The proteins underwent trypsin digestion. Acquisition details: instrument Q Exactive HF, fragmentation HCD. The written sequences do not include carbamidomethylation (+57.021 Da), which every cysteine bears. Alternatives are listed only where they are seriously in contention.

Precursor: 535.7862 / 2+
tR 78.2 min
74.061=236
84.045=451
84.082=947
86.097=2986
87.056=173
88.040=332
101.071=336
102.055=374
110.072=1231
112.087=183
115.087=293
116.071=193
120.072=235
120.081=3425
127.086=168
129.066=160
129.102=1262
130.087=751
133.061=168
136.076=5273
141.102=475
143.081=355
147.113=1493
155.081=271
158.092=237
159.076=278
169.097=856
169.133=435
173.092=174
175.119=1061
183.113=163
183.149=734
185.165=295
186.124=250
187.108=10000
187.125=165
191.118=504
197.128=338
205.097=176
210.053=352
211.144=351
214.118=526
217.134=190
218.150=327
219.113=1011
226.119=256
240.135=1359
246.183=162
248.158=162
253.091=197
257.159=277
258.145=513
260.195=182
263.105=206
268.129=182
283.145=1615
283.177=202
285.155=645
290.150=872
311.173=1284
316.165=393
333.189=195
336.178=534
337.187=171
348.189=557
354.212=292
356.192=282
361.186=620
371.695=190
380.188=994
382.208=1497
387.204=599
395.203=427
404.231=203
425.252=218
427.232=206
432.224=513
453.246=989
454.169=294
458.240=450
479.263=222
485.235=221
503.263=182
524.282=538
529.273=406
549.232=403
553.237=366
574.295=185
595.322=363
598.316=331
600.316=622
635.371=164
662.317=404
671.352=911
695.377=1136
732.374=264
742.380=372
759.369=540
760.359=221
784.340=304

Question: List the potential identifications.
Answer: FAAAAPAAAAAPA
P(correct): 99%
Lower-ranked matches: none found

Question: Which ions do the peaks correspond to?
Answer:
120.081	imm F
169.097	y2-H2O
187.108	y2
191.118	a2
214.118	internal AAA
219.113	b2
240.135	y3-H2O
258.145	y3
285.155	internal AAAA
290.150	b3
311.173	y4-H2O
361.186	b4
382.208	internal PAAAA
404.231	a5
432.224	b5
453.246	internal PAAAAA
529.273	b6
600.316	b7
671.352	b8
742.380	b9

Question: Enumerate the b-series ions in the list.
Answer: b2, b3, b4, b5, b6, b7, b8 and b9.

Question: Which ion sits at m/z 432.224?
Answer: m/z 432.224 is identified as b5, representing the first 5 residues (FAAAA), charge 1+.